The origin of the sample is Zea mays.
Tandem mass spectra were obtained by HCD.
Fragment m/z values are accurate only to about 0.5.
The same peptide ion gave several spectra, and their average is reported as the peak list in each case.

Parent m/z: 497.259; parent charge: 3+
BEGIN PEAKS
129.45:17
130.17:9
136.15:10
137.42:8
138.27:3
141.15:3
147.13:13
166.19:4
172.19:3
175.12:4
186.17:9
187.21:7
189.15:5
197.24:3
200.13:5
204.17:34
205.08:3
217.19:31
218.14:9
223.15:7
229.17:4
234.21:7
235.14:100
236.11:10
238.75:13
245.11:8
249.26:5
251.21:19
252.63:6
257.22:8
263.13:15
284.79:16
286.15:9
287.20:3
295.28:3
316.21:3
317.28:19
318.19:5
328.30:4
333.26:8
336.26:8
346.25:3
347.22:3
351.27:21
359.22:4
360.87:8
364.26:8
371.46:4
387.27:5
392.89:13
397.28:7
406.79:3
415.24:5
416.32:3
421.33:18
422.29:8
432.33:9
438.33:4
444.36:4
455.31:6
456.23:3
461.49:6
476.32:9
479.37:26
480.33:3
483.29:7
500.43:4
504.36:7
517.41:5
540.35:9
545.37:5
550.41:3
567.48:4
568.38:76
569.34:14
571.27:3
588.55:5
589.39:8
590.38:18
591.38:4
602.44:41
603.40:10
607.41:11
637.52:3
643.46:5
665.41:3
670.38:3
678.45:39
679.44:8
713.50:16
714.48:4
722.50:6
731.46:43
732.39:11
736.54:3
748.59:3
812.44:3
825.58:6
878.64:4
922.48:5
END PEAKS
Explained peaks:
147.13 y1
204.17 y2
351.27 y3
479.37 y5
607.41 y6
678.45 y7
825.58 y8
922.48 y9
251.21 b2
364.26 b3
421.33 b4
568.38 b5
284.79 b5²⁺
665.41 b6
812.44 b7
406.79 b7²⁺
130.17 y1-NH3
186.17 y2-H2O
589.39 y6-H2O
590.38 y6-NH3
346.25 b3-H2O
336.26 a3
540.35 a5
480.33 y5 13C
569.34 b5 13C
591.38 y6-NH3 13C
679.44 y7 13C
Candidates:
1) LHLGM[Oxidation]PFAQGAFGK (high, 99%)
PTMs: oxidation on M5 | Explained intensity: 38% | Bond coverage: 11 of 13 | Residues whose order the peaks leave open: L1-H2, G10-A11